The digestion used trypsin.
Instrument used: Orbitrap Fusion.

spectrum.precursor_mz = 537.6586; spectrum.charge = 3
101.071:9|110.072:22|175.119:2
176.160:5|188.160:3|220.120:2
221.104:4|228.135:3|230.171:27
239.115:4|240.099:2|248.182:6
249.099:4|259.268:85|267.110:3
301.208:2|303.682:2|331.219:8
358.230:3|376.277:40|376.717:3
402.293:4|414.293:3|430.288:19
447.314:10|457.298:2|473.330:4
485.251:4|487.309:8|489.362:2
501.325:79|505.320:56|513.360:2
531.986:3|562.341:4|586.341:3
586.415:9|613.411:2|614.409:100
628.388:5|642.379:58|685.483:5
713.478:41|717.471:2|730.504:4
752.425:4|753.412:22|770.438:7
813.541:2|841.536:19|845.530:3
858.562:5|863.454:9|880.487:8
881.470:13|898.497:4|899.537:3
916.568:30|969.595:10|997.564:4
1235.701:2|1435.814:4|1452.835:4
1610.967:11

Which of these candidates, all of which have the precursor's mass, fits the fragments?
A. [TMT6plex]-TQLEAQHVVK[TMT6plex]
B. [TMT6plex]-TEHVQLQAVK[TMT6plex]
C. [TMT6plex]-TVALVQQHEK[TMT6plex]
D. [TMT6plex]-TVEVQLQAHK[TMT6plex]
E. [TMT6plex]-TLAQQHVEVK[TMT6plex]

Candidate C, [TMT6plex]-TVALVQQHEK[TMT6plex]. Matched ions (b and y): 3 for A, 3 for B, 14 for C, 5 for D and 3 for E.

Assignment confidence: 0.99
Assigned peaks: 614.409 = b4, 501.325 = b3, 642.379 = y3, 505.320 = y2, 713.478 = b5, 376.277 = y1, 230.171 = whole tag, 110.072 = immonium H, 753.412 = y4-NH3, 430.288 = b2, 841.536 = b6, 881.470 = y5-NH3, 1610.967 = precursor, 969.595 = b7, 586.415 = a4, 101.071 = immonium Q, 487.309 = y2-H2O, 880.487 = y5-H2O, 331.219 = b1, 770.438 = y4, 685.483 = a5, 249.099 = internal-HE-H2O, 473.330 = a3, 752.425 = y4-H2O, 239.115 = internal-HE-CO, 898.497 = y5, 997.564 = y6, 402.293 = a2, 376.717 = y4-H2O²⁺, 228.135 = internal-VQ, 267.110 = internal-HE, 531.986 = precursor-NH3³⁺, 813.541 = a6, 1235.701 = b9